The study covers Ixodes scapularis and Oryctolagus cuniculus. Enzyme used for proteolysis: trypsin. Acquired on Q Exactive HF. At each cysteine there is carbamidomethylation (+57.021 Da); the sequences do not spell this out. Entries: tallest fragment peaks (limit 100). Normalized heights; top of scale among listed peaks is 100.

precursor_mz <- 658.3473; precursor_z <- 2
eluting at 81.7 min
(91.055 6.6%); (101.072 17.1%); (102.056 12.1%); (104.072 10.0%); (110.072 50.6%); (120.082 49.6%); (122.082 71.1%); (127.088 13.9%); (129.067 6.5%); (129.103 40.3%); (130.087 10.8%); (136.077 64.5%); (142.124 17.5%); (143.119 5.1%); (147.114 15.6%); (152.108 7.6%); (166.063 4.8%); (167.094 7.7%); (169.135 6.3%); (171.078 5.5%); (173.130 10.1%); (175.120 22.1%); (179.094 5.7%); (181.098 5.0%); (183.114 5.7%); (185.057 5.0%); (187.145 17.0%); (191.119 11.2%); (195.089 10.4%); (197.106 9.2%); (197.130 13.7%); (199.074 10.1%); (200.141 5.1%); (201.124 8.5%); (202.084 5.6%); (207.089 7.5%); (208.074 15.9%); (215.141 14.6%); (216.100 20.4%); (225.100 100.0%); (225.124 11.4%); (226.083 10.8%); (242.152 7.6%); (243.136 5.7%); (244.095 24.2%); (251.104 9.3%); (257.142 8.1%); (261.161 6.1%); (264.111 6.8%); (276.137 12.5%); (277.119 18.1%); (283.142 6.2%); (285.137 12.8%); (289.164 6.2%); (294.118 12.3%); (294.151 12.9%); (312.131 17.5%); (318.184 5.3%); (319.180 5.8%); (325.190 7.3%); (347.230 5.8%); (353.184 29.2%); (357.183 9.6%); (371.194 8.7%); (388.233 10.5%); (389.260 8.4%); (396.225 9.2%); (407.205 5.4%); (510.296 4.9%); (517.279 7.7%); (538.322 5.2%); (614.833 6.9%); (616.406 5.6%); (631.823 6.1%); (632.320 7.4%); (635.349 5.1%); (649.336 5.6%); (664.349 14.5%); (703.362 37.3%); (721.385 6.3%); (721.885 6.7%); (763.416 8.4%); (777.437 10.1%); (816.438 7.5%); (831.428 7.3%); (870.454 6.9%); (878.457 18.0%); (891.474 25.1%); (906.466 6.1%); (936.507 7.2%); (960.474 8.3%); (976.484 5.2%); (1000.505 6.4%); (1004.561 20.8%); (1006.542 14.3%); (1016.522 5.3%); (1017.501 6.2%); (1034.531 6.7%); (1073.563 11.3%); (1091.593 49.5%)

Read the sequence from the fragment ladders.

Neutral mass 1314.680 Da (precursor m/z 658.3473, 2+).

The y series goes from the C-terminus, and its starting value is water plus a proton (19.018):
y1 175.120: +156.102 = R
y 289.164: +114.044 = tentatively N, or G + G
y 388.233: +99.069 = V
y 517.279: +129.046 = E
y 664.349: +147.070 = F
y 777.437: +113.088 = L/I
y 891.474: +114.037 = N
y 1004.561: +113.087 = L/I
y 1091.593: +87.032 = S
Difference between MH+ and the last y ion: 224.09 = possibly H + S

From a start of one proton (1.007), the b ions read from the N-terminal end:
b2 225.100: +224.093 = possibly H + S
b3 312.131: +87.031 = S

The steps fix {224.093}SLNLFEV{114.044}R, where a mass stands for residues that they leave open. Leu and Ile weigh the same, so both are written L.

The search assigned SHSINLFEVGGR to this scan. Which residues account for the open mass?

224.093 = SH (calculated 224.091)
114.044 = GG (calculated 114.043)
The whole peptide comes to 1314.668 Da, against 1314.680 measured.

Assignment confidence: 0.99
Explained peaks: 175.120 = y1, 289.164 = y3, 388.233 = y4, 517.279 = y5, 664.349 = y6, 777.437 = y7, 891.474 = y8, 1004.561 = y9, 1091.593 = y10, 614.833 = y11^2, 225.100 = b2, 312.131 = b3, 207.089 = b2-18, 294.118 = b3-18, 407.205 = b4-18, 197.106 = a2, 649.336 = precursor-18^2, 102.056 = immonium E, 110.072 = immonium H, 120.082 = immonium F